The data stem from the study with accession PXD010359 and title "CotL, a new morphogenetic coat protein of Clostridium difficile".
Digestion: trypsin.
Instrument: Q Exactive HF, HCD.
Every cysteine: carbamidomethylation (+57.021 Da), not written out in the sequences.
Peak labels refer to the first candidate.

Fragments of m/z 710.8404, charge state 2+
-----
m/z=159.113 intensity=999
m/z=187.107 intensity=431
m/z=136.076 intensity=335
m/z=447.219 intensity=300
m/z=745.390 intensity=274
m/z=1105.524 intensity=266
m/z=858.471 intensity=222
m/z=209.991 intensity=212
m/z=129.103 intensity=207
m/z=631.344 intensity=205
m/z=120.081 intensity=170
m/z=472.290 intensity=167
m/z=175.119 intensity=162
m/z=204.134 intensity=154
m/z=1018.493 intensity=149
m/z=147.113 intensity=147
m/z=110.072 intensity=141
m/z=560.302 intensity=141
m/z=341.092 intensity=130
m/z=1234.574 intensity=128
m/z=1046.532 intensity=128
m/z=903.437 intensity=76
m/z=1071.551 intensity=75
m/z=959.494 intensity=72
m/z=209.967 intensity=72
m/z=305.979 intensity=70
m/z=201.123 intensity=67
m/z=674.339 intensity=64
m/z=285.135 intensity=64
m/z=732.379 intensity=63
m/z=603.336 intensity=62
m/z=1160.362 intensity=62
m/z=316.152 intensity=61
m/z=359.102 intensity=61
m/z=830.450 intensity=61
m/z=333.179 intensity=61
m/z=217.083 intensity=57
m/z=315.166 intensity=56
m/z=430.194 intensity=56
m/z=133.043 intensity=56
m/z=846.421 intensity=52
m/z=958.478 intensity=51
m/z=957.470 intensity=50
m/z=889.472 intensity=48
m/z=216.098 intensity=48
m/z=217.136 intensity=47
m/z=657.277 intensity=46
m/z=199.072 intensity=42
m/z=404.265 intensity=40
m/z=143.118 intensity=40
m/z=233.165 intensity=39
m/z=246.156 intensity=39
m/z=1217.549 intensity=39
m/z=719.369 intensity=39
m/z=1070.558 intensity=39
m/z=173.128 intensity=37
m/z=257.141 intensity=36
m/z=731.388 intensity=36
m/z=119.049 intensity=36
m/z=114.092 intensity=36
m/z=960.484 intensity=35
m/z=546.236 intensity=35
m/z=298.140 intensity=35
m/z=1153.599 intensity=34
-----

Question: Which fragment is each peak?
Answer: 147.113 = y1+ +K, 204.134 = y2+ +G, 333.179 = y3+ +E, 447.219 = y4+ +N, 560.302 = y5+ +I, 631.344 = y6+ +A, 745.390 = y7+ +N, 858.471 = y8+ +L, 1018.493 = y9+ +C, 1105.524 = y10+ +S, 1234.574 = y11+ +E, 187.107 = b2+ +SV, 316.152 = b3+ +E, 1217.549 = b11+, 129.103 = y1-H2O+, 315.166 = y3-H2O+, 430.194 = y4-NH3+, 298.140 = b3-H2O+, 159.113 = a2+, 199.072 = internal ES-H2O, 217.083 = internal ES, 133.043 = imm C(cam)

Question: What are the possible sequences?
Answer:
1. SVESCLNAINEGK (99%)

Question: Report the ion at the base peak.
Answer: Identity of m/z 159.113: a2+ - the first 2 residues (SV), charge 1+, minus CO.

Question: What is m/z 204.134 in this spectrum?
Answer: The peak at m/z 204.134 is y2+: the last 2 residues (GK), charge 1+.

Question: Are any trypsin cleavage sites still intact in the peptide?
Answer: No missed cleavages.